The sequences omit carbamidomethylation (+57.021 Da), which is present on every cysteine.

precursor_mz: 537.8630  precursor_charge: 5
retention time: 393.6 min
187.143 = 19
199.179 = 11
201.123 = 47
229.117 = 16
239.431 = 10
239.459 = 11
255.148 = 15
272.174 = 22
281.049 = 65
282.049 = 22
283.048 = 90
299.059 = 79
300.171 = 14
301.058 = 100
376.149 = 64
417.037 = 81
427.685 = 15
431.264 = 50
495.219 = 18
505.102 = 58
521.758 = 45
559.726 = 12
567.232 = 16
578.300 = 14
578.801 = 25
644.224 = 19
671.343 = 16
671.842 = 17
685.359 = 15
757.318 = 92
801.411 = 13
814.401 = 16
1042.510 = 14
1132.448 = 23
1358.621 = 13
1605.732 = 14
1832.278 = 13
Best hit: FDEHDIPYDVLWLDIEHTDGKK
How sure: probable
Next best: none
Modifications: none | Formula: C123H177N29O39 | Precursor mass error: +1.0 ppm | Explained intensity: 31% | Bond coverage: 9 of 21 | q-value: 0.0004 | Protein match: Neutral alpha-glucosidase AB (TRIADDRAFT_37096, B3RJS4)
Peak annotations: 685.359 = y6; 814.401 = y7; 1042.510 = y9; 521.758 = y9^2; 578.300 = y10^2; 671.343 = y11^2; 644.224 = b5; 757.318 = b6; 427.685 = b7^2; 1132.448 = b9; 376.149 = internal PYD; 495.219 = internal EHDI; 671.842 = y11^2 iso1

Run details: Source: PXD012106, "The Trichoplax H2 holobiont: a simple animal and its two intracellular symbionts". Sample from Trichoplax sp. H2. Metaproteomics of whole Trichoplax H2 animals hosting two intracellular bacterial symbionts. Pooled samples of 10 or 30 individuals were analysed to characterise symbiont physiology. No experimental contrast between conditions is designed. Conditions of this sample: material: whole animals. The peptides come from proteins digested with trypsin. Setup: Q Exactive, HCD.